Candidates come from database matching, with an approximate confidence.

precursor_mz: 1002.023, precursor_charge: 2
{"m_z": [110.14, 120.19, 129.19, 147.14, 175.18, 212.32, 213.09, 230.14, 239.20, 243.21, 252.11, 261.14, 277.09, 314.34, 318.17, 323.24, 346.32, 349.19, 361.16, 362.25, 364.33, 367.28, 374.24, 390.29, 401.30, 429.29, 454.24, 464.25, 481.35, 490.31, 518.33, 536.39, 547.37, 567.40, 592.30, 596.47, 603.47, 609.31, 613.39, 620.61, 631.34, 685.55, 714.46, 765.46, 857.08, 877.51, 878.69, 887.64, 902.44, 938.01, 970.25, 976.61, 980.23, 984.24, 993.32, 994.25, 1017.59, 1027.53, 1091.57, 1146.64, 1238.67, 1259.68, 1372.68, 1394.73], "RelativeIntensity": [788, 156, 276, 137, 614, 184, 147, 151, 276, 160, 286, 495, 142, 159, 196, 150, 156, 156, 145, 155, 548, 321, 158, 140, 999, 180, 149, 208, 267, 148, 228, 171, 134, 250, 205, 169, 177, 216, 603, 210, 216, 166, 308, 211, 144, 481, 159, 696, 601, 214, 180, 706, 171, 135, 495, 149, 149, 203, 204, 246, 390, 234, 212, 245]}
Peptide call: KTHNQGVFDVYTPDILR, probability 99%
PTMs: none
Calculated monoisotopic mass: 2002.0272 Da
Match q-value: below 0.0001
Precursor neutral mass: 2002.031 Da
Labelled peaks: 175.18 y1 +R, 401.30 y3 +IL, 613.39 y5 +PD, 714.46 y6 +T, 877.51 y7 +Y, 976.61 y8 +V, 1091.57 y9 +D, 1238.67 y10 +F, 1394.73 y12 +GV, 887.64 y15 2+ +HNQ, 938.01 y16 2+ +T, 230.14 b2 +KT, 367.28 b3 +H, 481.35 b4 +N, 609.31 b5 +Q, 765.46 b7 +GV, 1027.53 b9 +FD, 349.19 b3-H2O, 464.25 b4-NH3, 592.30 b5-NH3, 1372.68 b12-H2O, 993.32 precursor-H2O 2+, 110.14 H immonium, 120.19 F immonium, 878.69 y7 isotope

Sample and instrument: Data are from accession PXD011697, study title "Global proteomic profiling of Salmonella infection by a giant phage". Source organism: Salmonella phage SPN3US. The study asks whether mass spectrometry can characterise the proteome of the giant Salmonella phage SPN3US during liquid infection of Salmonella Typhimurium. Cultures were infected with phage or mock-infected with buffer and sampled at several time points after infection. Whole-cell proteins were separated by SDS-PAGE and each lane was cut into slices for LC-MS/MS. Cells pelleted, boiled in SDS buffer, separated on 12% SDS-PAGE, each lane cut into six slices, reduced (TCEP), alkylated (iodoacetamide), trypsin digested in gel; HPLC-ESI-MS/MS on Orbitrap Fusion Lumos. Sample conditions: material: cells; medium: M9CA medium with glucose. Proteolysis: trypsin. Instrument: Orbitrap Fusion Lumos. MS2 resolution: low (0.5 m/z tolerance).